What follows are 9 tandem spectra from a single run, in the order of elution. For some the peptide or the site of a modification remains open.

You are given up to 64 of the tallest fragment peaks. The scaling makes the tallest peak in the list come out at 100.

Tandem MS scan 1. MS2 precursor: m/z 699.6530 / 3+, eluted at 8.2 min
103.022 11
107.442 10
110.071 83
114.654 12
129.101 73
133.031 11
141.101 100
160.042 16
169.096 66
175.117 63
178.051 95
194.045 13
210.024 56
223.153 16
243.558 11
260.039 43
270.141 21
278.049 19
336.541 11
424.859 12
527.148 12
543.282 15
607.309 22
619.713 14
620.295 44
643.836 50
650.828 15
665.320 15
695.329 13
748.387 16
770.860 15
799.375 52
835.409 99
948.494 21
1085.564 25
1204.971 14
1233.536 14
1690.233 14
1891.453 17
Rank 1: PATNDGPDDGAHLSKSEQTR picked at isotope +1
Confidence: about even, 60%
Other candidates: PATN[Deamidated]DGPDDGAHLSKSEQTR [about even, 40%]
The extra dalton could be deamidation or an isotope peak.
Neutral mass: 2095.937 Da (M+1 peak)
Fragment matches (top candidate): H immonium = 110.071; a2+ = 141.101; b2+ = 169.096; y1+ = 175.117; b3+ = 270.141; y9++ = 543.282; y11++ = 607.309; y5+ = 620.295; y6+ = 748.387; y14++ = 770.860; y15++ = 799.375; y7+ = 835.409; y8+ = 948.494; y9+ = 1085.564

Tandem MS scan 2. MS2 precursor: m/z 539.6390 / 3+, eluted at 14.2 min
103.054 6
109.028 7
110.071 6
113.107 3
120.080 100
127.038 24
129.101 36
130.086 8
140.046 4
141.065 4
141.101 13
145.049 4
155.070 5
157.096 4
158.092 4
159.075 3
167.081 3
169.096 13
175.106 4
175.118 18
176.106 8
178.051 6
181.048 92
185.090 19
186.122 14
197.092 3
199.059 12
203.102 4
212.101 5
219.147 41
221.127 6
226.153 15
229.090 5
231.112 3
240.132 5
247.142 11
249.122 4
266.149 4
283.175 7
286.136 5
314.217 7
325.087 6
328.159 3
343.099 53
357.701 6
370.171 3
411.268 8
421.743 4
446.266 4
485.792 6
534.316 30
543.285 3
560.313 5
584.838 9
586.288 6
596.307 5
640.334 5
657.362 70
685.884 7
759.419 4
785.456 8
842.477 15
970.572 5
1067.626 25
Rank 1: VFTTTPKK[Carbamidomethyl]PNSALR
Confidence: more likely than not, 70%
Other candidates: n/a
Neutral mass: 1615.895 Da
Fragment matches: F immonium = 120.080; int SA-H2O = 141.065; y1-NH3+ = 158.092; int SA = 159.075; int TT-CO = 175.106; y1+ = 175.118; int TT-H2O = 185.090; int TT = 203.102; int PN = 212.101; a2+ = 219.147; int FT-CO = 221.127; int PK = 226.153; int FT-H2O = 231.112; b2+ = 247.142; int FT = 249.122; int K[Carbamidomethyl]P = 283.175; int KK[Carbamidomethyl] = 314.217; int PNSA = 370.171; int PKK[Carbamidomethyl] = 411.268; y7++ = 421.743; y4+ = 446.266; y8++ = 485.792; y9++ = 534.316; y5-NH3+ = 543.285; y5+ = 560.313; y10++ = 584.838; y6-NH3+ = 640.334; y6+ = 657.362; y12++ = 685.884; y13++ = 759.419; y7+ = 842.477; y8+ = 970.572; y9+ = 1067.626

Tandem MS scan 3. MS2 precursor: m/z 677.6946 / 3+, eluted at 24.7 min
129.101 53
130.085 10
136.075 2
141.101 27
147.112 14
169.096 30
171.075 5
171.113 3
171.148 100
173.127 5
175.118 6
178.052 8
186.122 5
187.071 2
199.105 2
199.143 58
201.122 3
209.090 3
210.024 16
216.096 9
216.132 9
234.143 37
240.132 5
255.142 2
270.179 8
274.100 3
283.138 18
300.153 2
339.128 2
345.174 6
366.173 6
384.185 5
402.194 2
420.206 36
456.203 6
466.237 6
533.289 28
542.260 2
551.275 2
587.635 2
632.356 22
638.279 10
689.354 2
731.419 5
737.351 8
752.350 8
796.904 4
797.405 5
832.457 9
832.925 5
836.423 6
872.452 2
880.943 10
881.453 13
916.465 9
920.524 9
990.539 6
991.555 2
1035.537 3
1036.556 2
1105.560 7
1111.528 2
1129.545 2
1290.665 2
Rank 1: VVAPANTSGKDGTTVVIGESK picked at isotope +1
Confidence: almost certain, 99%
Other candidates: n/a
Neutral mass: 2030.062 Da (M+1 peak); Order not fixed by the main ion series: P4-A5, N6-T7, S8-G9, G12-T14, G18-E19
Fragment matches: y1-H2O+ = 129.101; y1-NH3+ = 130.085; int AP-CO = 141.101; y1+ = 147.112; int AP = 169.096; int VA = 171.113; a2+ = 171.148; int TV-CO = 173.127; int GK = 186.122; int GE = 187.071; b2+ = 199.143; int TV = 201.122; int NT = 216.096; y2-H2O+ = 216.132; y2+ = 234.143; int APA = 240.132; b3+ = 270.179; int DGT = 274.100; int PAN = 283.138; int IGE = 300.153; y3-H2O+ = 345.174; int PANT = 384.185; y4-H2O+ = 402.194; y4+ = 420.206; y5+ = 533.289; y18+++ = 587.635; y6+ = 632.356; y14++ = 689.354; y7+ = 731.419; y16++ = 796.904; b9+ = 797.405; y18++ = 880.943; y19++ = 916.465; y10+ = 990.539; y11+ = 1105.560

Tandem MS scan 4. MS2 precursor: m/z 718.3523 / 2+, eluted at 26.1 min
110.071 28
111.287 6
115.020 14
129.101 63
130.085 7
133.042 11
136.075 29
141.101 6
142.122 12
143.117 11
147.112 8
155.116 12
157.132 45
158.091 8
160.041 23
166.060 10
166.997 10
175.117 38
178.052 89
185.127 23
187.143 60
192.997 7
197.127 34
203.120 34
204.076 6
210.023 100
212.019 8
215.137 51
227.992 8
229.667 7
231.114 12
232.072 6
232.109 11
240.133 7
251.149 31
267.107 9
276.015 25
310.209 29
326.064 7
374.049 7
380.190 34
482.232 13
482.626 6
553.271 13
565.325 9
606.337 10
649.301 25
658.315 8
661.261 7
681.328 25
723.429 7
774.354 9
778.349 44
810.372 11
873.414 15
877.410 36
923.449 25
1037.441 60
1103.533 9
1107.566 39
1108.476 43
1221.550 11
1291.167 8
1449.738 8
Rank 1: ITLAC[Carbamidomethyl]VEC[Carbamidomethyl]K[Carbamidomethyl]ER
Confidence: about even, 60%
Other candidates: ITLAC[Carbamidomethyl]VEC[Carbamidomethyl]KE[Carbamidomethyl]R [less likely, 15%]
The peaks do not settle the modification site.
Neutral mass: 1434.690 Da
Fragment matches (top candidate): C(cam) immonium = 133.042; y1-NH3+ = 158.091; y1+ = 175.117; a2+ = 187.143; b2-H2O+ = 197.127; b2+ = 215.137; b3-H2O+ = 310.209; y4+ = 649.301; y5+ = 778.349; y6+ = 877.410; y7+ = 1037.441; y8+ = 1108.476; y9+ = 1221.550

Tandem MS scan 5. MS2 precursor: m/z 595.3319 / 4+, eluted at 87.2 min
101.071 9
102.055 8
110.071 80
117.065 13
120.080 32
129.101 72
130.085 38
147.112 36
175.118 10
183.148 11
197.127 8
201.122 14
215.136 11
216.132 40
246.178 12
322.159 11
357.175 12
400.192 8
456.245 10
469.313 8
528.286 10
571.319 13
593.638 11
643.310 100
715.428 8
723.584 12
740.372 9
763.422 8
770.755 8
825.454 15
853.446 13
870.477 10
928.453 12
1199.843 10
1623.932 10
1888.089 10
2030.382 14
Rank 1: [Carbamidomethyl]-SVQRDPIKGFLEHVDLQLVK
Confidence: less likely, 35%
Other candidates: n/a
Neutral mass: 2377.298 Da
Fragment matches: Q immonium = 101.071; E immonium = 102.055; H immonium = 110.071; a1+ = 117.065; F immonium = 120.080; y1-H2O+ = 129.101; y1-NH3+ = 130.085; y1+ = 147.112; a2+ = 216.132; y2+ = 246.178; b5++ = 322.159; int DLQ = 357.175; int QRD = 400.192; int VDLQ = 456.245; y4-H2O+ = 469.313; b4+ = 528.286; b15+++ = 593.638; b5+ = 643.310; y6+ = 715.428; a7+ = 825.454; b7+ = 853.446

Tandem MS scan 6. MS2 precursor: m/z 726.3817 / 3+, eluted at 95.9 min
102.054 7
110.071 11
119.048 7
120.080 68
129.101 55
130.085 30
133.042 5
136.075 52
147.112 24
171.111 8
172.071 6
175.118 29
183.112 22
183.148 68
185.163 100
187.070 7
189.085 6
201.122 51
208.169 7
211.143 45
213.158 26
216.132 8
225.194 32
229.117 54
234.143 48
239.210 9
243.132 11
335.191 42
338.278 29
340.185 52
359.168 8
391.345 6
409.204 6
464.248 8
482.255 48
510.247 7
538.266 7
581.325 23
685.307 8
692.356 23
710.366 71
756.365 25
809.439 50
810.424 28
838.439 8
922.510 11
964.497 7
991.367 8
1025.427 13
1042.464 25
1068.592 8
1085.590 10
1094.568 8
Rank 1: LVPLESTLDNGDLVEVFTSK picked at isotope +1
Confidence: highly likely, 95%
Other candidates: n/a
Neutral mass: 2176.123 Da (M+1 peak); Order not fixed by the main ion series: L1-V2, P3-N10, G11-D12
Fragment matches: E immonium = 102.054; F immonium = 120.080; y1-H2O+ = 129.101; y1-NH3+ = 130.085; y1+ = 147.112; int NG = 172.071; int PL-CO = 183.148; a2+ = 185.163; int ST = 189.085; int LD-CO = 201.122; int PL = 211.143; b2+ = 213.158; y2-H2O+ = 216.132; int LD = 229.117; y2+ = 234.143; int LE = 243.132; y3+ = 335.191; int PLE = 340.185; y4-H2O+ = 464.248; y4+ = 482.255; y5+ = 581.325; y6-H2O+ = 692.356; y6+ = 710.366; y7+ = 809.439; y8+ = 922.510; y10+ = 1094.568

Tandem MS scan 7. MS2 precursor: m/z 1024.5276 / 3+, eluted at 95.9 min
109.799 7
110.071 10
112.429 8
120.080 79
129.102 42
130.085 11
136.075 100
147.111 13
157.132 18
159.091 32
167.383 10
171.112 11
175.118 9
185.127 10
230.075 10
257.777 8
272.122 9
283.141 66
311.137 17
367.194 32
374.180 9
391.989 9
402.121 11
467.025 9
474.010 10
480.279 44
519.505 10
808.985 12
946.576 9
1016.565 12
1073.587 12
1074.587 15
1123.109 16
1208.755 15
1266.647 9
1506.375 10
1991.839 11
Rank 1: YFNDGDIVDGVIVKVDRDEVLLDIGYK picked at isotope +2
Confidence: about even, 60%
Other candidates: n/a
Neutral mass: 3070.561 Da (M+2 peak)
Fragment matches: F immonium = 120.080; y1-H2O+ = 129.102; y1-NH3+ = 130.085; Y immonium = 136.075; y1+ = 147.111; int IG = 171.112; int ND = 230.075; int VDG = 272.122; a2+ = 283.141; b2+ = 311.137; y3+ = 367.194; int NDGD = 402.121; y4+ = 480.279; y19++ = 1073.587; y20++ = 1123.109

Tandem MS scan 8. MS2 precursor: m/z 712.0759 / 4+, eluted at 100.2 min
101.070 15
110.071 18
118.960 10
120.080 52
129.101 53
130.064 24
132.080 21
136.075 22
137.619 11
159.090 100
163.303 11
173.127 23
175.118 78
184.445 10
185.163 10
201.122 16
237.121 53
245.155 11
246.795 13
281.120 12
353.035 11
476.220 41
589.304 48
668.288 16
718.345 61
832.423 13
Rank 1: TYFTSPRHDDDYLESWLELWDR picked at isotope +1
Confidence: about even, 60%
Other candidates: n/a
Neutral mass: 2844.274 Da (M+1 peak)
Fragment matches: H immonium = 110.071; F immonium = 120.080; Y immonium = 136.075; W immonium = 159.090; y1+ = 175.118; a2+ = 237.121; y3+ = 476.220; y4+ = 589.304; y5+ = 718.345

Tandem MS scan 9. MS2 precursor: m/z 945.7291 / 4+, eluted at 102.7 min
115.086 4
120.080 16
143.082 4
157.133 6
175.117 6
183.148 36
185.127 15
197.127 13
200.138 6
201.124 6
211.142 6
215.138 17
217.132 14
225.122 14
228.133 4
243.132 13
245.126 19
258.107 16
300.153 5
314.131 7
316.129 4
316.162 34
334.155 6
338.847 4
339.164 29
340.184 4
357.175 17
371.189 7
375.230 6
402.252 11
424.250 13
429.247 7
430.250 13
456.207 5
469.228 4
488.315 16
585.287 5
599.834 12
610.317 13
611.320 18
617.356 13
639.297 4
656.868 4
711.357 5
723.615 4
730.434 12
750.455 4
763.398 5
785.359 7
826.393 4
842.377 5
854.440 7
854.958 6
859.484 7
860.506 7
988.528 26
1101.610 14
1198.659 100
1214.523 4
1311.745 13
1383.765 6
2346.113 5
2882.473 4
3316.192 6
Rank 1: ELNIDAEGIDM[Oxidation]GPSPTDAALAADLALPIEELELTVR picked at isotope +1
Confidence: highly likely, 85%
Other candidates: n/a
Neutral mass: 3778.887 Da (M+1 peak); Order not fixed by the main ion series: E1-L2, I4-D5, A6-E7, I9-A25, T34-V35
Fragment matches: int AA-CO = 115.086; int AA = 143.082; int AL-CO = 157.133; y1+ = 175.117; int LP-CO = 183.148; int AL = 185.127; int LN-CO = 200.138; int TV = 201.124; int LP = 211.142; a2+ = 215.138; b2-H2O+ = 225.122; int LN = 228.133; b2+ = 243.132; int AEG = 258.107; int IDA = 300.153; int PTD = 314.131; b3-H2O+ = 339.164; int PIE = 340.184; b3+ = 357.175; int AEGI = 371.189; y3+ = 375.230; y7++ = 430.250; int PTDAA = 456.207; int PIEE = 469.228; y4+ = 488.315; b5+ = 585.287; y10++ = 599.834; y5+ = 617.356; b6-NH3+ = 639.297; y6+ = 730.434; b7+ = 785.359; b8+ = 842.377; y7+ = 859.484; y8+ = 988.528; y9+ = 1101.610; y10+ = 1198.659; y11+ = 1311.745

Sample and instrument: Sample species: Streptomyces coelicolor A3(2). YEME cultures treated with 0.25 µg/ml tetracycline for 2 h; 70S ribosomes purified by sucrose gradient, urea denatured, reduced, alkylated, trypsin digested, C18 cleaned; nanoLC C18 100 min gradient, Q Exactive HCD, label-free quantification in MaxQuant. Recorded for this sample: strain: A3(2); material: 70S ribosome fraction; genotype: wild type; treatment: untreated. The proteins underwent trypsin digestion. Spectra were recorded on Q Exactive using HCD fragmentation.